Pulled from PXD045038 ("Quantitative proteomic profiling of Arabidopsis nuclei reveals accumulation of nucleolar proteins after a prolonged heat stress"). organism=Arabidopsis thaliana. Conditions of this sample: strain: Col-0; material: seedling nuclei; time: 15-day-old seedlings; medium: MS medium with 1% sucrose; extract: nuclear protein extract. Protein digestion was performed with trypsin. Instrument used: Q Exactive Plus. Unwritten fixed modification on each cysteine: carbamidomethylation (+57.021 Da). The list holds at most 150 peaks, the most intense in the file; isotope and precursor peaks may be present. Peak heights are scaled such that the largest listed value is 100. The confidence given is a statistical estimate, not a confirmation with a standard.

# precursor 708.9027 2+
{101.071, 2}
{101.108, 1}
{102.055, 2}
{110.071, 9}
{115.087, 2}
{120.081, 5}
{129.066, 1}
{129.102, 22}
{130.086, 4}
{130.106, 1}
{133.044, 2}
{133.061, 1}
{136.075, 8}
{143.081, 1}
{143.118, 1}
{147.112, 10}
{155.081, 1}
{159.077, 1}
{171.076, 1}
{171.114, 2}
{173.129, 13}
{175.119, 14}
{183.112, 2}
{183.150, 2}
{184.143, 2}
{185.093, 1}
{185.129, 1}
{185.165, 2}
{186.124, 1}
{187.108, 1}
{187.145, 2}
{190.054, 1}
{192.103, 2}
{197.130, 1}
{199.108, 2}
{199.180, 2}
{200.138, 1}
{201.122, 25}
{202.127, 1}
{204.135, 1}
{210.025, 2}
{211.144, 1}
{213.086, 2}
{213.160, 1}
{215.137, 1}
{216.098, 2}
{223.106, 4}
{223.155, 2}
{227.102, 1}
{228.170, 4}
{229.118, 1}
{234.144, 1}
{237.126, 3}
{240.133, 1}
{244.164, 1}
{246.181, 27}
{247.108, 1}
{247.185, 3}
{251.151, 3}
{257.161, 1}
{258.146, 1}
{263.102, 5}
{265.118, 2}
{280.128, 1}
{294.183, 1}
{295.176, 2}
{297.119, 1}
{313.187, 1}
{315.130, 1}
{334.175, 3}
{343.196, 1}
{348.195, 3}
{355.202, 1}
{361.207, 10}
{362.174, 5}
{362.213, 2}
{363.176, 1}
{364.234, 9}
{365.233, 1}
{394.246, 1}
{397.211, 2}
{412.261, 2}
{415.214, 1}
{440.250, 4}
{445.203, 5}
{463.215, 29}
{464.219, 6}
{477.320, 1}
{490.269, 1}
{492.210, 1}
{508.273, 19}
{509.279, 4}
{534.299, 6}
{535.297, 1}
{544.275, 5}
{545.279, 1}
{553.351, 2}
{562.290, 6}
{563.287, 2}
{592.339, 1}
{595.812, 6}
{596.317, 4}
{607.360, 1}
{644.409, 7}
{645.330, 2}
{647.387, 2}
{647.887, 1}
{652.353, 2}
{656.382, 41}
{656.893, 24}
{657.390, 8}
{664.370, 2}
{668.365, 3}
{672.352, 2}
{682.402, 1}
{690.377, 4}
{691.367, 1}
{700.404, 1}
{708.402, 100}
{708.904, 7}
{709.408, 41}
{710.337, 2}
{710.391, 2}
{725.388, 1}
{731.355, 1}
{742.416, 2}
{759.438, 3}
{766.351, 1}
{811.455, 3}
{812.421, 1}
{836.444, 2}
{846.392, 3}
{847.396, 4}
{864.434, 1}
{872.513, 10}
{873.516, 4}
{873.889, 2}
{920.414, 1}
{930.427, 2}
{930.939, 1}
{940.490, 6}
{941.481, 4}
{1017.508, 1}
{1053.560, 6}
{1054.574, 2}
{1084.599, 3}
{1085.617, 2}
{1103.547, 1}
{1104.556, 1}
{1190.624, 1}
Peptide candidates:
1) LLHLEEELHKR, strong, 90%
Chemical formula: C63H105N19O18
Monoisotopic mass: 1415.7885 Da
Precursor mass error: +1.7 ppm
Explained intensity: 12%
Cleavages seen: 8 of 10
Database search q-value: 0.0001
Observed mass: 1415.791 Da
Fragment assignments: 101.108: imm(K), 102.055: imm(E), 110.071: imm(H), 175.119: y1, 199.180: a2, 364.234: b3, 365.233: b3 iso1, 397.211: y6-H2O++, 477.320: b4, 553.351: y4, 595.812: y9++, 596.317: y9++ iso1, 652.353: y10++, 682.402: y5, 708.904: precursor++, 811.455: y6, 836.444: a7, 864.434: b7, 940.490: y7, 1053.560: y8, 1190.624: y9